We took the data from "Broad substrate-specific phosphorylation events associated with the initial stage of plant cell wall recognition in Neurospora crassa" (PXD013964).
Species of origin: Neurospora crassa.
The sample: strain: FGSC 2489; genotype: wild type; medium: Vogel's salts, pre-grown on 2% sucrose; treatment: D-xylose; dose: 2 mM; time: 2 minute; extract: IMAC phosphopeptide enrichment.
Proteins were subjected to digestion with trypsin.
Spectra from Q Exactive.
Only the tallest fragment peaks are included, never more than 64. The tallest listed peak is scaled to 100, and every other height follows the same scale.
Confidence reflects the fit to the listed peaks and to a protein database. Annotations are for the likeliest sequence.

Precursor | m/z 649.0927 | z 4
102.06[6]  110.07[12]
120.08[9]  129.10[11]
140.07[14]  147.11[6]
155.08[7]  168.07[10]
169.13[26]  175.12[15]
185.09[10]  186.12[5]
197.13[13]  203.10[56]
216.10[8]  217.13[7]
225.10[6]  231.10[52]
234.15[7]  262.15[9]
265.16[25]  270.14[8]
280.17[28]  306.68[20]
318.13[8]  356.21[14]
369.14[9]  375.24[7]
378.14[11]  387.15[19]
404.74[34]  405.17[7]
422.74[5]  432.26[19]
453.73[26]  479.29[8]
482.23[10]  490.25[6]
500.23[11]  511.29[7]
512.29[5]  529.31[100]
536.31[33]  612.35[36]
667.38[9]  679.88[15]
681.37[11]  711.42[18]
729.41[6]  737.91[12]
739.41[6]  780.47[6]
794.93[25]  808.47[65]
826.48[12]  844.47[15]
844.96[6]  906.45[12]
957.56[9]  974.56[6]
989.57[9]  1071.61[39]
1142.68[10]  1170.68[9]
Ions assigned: y1 at 175.12 | y2 at 262.15 | y3 at 375.24 | y4 at 432.26 | y5 at 529.31 | y5²⁺ at 265.16 | y8 at 906.45 | y8²⁺ at 453.73 | b2 at 231.10 | b3 at 318.13 | b4 at 405.17 | b13²⁺ at 681.37 | b14²⁺ at 737.91 | b15²⁺ at 794.93 | b16²⁺ at 844.47 | y5-H2O at 511.29 | y5-NH3 at 512.29 | y6-H3PO4 at 612.35 | y6-H3PO4²⁺ at 306.68 | y7-H3PO4 at 711.42 | y7-H3PO4²⁺ at 356.21 | y8-H3PO4 at 808.47 | y8-H3PO4²⁺ at 404.74 | y19-H3PO4²⁺ at 989.57 | b4-H2O at 387.15 | b5-H2O at 500.23 | a2 at 203.10 | internal-PG at 155.08 | internal-VP-CO at 169.13 | internal-PS at 185.09 | internal-VP at 197.13 | internal-PVT[Phospho] at 378.14 | imm. E at 102.06 | imm. H at 110.07
Best hit: TESSLPGHLRPSVINVPVT[Phospho]PGISR (confidence 99%)
Elemental formula: C110H186N33O37P; Theoretical neutral mass: 2592.3425 Da; Bonds covered: 12 of 23; Protein match: Trehalose-phosphatase (NCU05041, Q7RX47); Taxon: Neurospora crassa